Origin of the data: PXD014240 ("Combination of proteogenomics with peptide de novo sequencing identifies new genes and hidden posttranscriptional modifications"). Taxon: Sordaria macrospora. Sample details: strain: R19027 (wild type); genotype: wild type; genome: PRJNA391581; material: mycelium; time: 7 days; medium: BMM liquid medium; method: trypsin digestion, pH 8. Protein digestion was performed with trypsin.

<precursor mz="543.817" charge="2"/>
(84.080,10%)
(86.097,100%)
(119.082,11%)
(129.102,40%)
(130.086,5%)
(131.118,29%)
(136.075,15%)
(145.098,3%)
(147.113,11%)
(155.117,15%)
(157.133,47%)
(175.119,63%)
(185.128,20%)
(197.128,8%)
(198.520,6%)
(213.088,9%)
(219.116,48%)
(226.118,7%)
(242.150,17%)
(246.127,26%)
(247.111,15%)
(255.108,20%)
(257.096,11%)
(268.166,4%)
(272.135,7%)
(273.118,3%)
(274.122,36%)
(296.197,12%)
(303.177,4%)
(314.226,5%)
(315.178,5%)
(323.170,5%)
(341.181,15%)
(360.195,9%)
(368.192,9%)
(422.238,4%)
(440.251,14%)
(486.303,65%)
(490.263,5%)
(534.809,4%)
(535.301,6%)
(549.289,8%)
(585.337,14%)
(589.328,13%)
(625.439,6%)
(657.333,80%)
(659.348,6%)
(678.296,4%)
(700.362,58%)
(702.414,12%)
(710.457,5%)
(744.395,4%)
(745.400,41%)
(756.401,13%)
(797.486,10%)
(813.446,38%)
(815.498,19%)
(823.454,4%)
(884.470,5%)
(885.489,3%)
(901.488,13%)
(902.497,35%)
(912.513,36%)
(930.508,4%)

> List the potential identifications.
DRIIVLSDR
Posterior probability: 99%
Runners-up: none found

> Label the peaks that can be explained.
y1 at 175.119; y4 at 490.263; y5 at 589.328; y6 at 702.414; y7 at 815.498; y8^2+ at 486.303; b2 at 272.135; b6 at 710.457; b7 at 797.486; b8 at 912.513; y2-NH3 at 273.118; b2-NH3 at 255.108; b3-NH3 at 368.192; p-H2O^2+ at 534.809; p-NH3^2+ at 535.301; Imm-L/I at 86.097

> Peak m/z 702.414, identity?
Peak m/z 702.414 -> y6: the last 6 residues (IVLSDR), charge 1+.